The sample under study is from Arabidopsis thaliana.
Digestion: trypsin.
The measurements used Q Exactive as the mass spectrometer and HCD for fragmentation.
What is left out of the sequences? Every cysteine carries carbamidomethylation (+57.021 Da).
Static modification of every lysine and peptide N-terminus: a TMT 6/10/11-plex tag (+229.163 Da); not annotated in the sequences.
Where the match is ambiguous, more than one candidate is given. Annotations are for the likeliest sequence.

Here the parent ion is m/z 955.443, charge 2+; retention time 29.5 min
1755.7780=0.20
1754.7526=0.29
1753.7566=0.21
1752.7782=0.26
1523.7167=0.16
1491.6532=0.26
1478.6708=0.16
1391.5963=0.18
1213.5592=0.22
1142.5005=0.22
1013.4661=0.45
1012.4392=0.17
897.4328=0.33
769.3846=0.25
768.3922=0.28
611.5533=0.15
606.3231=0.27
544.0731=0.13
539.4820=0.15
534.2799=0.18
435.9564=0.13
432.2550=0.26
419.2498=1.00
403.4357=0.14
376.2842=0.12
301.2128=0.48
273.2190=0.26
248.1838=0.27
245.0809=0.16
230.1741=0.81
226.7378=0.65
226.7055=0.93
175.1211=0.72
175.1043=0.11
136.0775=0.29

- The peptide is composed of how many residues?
  Residue count: 14.

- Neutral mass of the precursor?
  Take the m/z, subtract 1.00728, multiply what remains by 2, and you get 1908.871 Da.

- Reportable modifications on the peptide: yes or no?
  No reportable modification.

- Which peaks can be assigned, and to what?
  y1 175.1211, y3 419.2498, y4 534.2799, y6 768.3922, y7 897.4328, y8 1012.4392, y11 1391.5963, y12 1478.6708, b1 301.2128, b2 432.2550, b4 606.3231, b5 769.3846, b7 1013.4661, b8 1142.5005, b9 1213.5592, b11 1491.6532, a1 273.2190, internal-ED 245.0809, imm. Y 136.0775, intact tag 230.1741

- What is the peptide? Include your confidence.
  AMSSYEDEAYDIMR [99%]

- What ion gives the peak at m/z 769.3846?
  Peak m/z 769.3846 -> b5: the first 5 residues (AMSSY), charge 1+.

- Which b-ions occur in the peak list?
  b1, b2, b4, b5, b7, b8, b9 and b11.

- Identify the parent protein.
  dolichyl-diphosphooligosaccharide--protein glycotransferase (AXX17_At1g35020, A0A178WEH8), residues 595 to 608.